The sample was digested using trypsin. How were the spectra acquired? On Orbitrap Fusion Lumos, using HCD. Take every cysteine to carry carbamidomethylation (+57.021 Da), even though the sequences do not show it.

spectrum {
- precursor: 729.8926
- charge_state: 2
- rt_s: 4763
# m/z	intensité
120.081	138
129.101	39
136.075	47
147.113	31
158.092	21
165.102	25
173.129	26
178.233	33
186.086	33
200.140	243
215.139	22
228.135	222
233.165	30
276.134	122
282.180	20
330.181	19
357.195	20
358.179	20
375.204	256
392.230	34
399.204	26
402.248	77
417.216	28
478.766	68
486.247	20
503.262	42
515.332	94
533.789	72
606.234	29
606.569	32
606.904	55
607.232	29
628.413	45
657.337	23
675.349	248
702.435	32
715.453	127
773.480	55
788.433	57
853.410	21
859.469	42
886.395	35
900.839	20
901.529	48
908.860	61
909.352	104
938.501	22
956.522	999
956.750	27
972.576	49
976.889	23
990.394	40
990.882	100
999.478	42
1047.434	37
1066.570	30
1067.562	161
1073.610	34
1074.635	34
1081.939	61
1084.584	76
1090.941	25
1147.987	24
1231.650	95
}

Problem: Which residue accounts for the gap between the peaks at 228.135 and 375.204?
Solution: The match is phenylalanine (F): gap 147.069, residue mass 147.068.

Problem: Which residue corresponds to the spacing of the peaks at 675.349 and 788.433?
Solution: Between the peaks lies a gap of 113.084, matching leucine or isoleucine (L/I), for which the residue mass is 113.084.

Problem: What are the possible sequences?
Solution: NLFQPALPSASWK (confidence 0.99)

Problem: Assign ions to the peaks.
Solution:
- y1, 147.113
- y6, 675.349
- y7, 788.433
- y8, 859.469
- y9, 956.522
- y9^2, 478.766
- y10, 1084.584
- y11, 1231.650
- b2, 228.135
- b3, 375.204
- b4, 503.262
- y1-H2O, 129.101
- y6-H2O, 657.337
- y10-H2O, 1066.570
- y10-NH3, 1067.562
- y10-H2O^2, 533.789
- b3-H2O, 357.195
- b3-NH3, 358.179
- a2, 200.140
- int(FQ), 276.134
- int(PAL), 282.180
- Imm-F, 120.081
Probably co-isolated: NAQGEEKEILTAQALELSLK/3 at m/z 729.06, with b2 186.086, y7 773.480, b8 886.395, y9 972.576, b9 999.478